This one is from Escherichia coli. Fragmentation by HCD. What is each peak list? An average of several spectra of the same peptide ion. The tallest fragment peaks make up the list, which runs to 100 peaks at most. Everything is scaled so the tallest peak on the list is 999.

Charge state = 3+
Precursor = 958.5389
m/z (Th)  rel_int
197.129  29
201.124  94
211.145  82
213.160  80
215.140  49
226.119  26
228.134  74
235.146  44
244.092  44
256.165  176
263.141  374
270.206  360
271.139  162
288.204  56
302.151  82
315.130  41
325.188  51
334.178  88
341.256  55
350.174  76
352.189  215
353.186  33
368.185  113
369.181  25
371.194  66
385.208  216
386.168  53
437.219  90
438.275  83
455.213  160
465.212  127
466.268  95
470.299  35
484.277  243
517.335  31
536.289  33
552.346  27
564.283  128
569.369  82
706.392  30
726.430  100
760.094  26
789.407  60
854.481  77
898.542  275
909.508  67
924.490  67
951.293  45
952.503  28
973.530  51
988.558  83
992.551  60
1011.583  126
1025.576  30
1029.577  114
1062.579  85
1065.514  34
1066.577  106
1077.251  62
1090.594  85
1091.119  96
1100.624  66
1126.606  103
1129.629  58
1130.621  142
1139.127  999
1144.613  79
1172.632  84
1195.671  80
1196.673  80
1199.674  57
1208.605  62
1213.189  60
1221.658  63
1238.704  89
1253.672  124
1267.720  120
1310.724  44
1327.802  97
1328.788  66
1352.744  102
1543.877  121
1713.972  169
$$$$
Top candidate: VGVLDIPGFYVGLTDDVKVQLQKLEK
How sure: probable, 90%
Formula: C133H217N31O39 | Calculated monoisotopic mass: 2872.5950 Da | Intensity explained: 35% | From protein: Tail-specific protease (prc, P23865) | Taxon: Escherichia coli
Annotated peaks:
- 256.165: b(3)
- 302.151: int PGF
- 385.208: int GVLD
- 465.212: int PGFY
- 466.268: b(5)-H2O
- 484.277: b(5)
- 517.335: y(4)
- 564.283: int PGFYV
- 988.558: y(17)²⁺
- 1090.594: y(19)²⁺
- 1130.621: y(20)-NH3²⁺
- 1139.127: y(20)²⁺
- 1195.671: y(21)²⁺
- 1327.802: y(11)
- 1328.788: y(11) 13C
- 1543.877: y(13)
- 1713.972: y(15)